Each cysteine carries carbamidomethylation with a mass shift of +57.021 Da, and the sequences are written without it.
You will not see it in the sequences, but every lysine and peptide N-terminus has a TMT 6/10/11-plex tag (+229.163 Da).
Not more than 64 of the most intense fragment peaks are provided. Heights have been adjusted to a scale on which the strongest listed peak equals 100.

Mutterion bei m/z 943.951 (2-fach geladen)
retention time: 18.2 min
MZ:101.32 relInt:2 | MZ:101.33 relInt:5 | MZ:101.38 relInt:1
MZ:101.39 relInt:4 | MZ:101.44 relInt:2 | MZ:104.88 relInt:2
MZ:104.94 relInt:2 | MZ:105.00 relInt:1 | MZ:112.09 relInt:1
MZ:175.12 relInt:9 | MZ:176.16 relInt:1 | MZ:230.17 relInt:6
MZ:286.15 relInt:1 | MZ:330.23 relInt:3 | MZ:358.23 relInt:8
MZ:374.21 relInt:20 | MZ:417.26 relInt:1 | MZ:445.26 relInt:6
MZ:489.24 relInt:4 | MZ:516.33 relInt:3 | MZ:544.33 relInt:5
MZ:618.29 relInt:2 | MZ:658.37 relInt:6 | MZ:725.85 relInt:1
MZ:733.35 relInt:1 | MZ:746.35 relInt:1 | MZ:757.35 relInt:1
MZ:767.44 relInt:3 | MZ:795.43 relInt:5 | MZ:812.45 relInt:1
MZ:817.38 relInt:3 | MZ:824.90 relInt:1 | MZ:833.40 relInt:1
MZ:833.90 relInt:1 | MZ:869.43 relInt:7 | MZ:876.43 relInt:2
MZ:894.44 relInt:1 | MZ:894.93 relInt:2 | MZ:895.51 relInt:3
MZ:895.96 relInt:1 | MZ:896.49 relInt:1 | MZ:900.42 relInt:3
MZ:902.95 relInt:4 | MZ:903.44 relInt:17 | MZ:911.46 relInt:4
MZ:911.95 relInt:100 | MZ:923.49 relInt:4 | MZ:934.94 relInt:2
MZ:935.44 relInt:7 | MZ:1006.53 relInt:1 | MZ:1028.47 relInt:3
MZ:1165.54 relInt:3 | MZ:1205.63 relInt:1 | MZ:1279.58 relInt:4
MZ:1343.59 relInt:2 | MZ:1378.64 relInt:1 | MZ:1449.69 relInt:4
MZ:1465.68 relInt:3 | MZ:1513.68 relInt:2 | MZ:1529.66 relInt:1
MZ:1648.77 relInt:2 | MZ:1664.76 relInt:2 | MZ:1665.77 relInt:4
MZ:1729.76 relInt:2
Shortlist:
- QSVNHQM(+15.99)AQEDAQR	very strong, 99%
Mods: oxidation on M7
Chemical formula: C72[13C]4H124N25[15N]O28S
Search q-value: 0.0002
Species: Mus musculus
Precursor neutral mass: 1885.887 Da
Order taken from the database: A12-Q13
Ion assignments: 175.12 [y1 +R]; 374.21 [y3 +AQ]; 489.24 [y4 +D]; 618.29 [y5 +E]; 746.35 [y6 +Q]; 817.38 [y7 +A]; 1343.59 [y11]; 358.23 [b1 +Q]; 445.26 [b2 +S]; 544.33 [b3 +V]; 658.37 [b4 +N]; 795.43 [b5 +H]; 923.49 [b6 +Q]; 1513.68 [b11]; 757.35 [b11^2]; 286.15 [y2-NH3]; 900.42 [y8-CH4SO]; 1028.47 [y9-CH4SO]; 1165.54 [y10-CH4SO]; 1279.58 [y11-CH4SO]; 1378.64 [y12-CH4SO]; 1465.68 [y13-CH4SO]; 1006.53 [b7-CH4SO]; 1205.63 [b9-CH4SO]; 1449.69 [b11-CH4SO]; 330.23 [a1]; 417.26 [a2]; 516.33 [a3]; 767.44 [a5]; 911.95 [precursor-CH4SO^2]; 934.94 [precursor-H2O^2]; 935.44 [precursor-NH3^2]; 112.09 [immonium R-NH3]; 230.17 [cleaved tag]

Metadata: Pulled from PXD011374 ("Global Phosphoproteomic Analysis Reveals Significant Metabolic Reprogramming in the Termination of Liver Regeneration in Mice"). This one is from Mus musculus. Conditions of this sample: material: liver; extract: phosphopeptides (IMAC enrichment). The sample was digested using trypsin. Instrument: Q Exactive Plus, HCD.